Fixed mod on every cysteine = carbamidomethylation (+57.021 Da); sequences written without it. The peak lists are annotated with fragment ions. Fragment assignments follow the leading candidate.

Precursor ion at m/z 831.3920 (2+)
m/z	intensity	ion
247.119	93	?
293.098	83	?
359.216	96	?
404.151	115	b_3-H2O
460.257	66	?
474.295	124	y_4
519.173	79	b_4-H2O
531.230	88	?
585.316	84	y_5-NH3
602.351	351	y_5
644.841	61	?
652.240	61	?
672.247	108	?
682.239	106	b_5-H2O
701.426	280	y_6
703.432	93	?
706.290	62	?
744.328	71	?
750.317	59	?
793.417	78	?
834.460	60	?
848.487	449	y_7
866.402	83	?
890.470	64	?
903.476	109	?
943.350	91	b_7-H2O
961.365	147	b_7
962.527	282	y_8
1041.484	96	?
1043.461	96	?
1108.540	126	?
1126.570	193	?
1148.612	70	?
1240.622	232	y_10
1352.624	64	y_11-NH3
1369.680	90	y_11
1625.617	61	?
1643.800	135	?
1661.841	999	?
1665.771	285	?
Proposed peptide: EYEDYNFVQVVEK
Estimated confidence: firm
Other possibilities: nothing close
Calculated monoisotopic mass: 1660.7621 Da
Mass error: +4.4 ppm
Bonds covered: 7 of 12
Protein match: GDP-Fuc: alpha-L-fucosyltransferase-like protein Glycosyltransferase family 11 (Fjoh_0313, A5FN64)
Precursor neutral mass: 1660.769 Da

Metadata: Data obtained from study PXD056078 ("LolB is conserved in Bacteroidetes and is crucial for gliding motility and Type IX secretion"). The sample analysed here came from Flavobacterium johnsoniae. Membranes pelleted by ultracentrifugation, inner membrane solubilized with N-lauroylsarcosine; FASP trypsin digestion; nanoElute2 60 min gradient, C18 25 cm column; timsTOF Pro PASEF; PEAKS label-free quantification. Digestion enzyme: trypsin. Acquisition instrument: timsTOF Pro.